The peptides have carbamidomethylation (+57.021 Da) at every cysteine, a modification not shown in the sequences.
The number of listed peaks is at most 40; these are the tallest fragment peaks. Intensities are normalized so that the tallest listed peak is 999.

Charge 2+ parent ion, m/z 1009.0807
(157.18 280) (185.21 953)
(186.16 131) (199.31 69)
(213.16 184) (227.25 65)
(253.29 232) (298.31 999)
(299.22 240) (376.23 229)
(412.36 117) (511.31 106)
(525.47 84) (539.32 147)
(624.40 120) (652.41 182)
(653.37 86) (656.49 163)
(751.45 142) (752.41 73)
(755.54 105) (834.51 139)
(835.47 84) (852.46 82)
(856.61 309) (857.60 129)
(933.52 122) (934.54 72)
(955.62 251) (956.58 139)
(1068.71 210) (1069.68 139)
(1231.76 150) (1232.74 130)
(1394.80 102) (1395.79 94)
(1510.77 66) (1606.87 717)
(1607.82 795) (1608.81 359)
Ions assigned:
m/z 157.18: a2
m/z 185.21: b2
m/z 298.31: b3
m/z 412.36: y4
m/z 525.47: y5
m/z 656.49: y6
m/z 755.54: y7
m/z 856.61: y8
m/z 857.60: y8 isotope
m/z 955.62: y9
m/z 956.58: y9 isotope
m/z 1068.71: y10
m/z 1069.68: y10 isotope
m/z 1231.76: y11
m/z 1232.74: y11 isotope
m/z 1394.80: y12
m/z 1395.79: y12 isotope
m/z 1606.87: y14
m/z 1607.82: y14 isotope
Top hit: ALLLPDYYLVTVMLSGIK[Label:13C(6)15N(2)] [99%]
Molecular formula: C90[13C]6H157N17[15N]2O25S; Precursor error: +0.4 ppm; Share of listed intensity explained: 67%; Organism: Homo sapiens; Neutral mass: 2016.147 Da; Order taken from the database: A1-L2, P5-D6, S15-K18

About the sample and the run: The sample was taken from Homo sapiens. Instrument = Orbitrap Fusion. Fragments were measured at unit resolution, so match them within 0.5 m/z.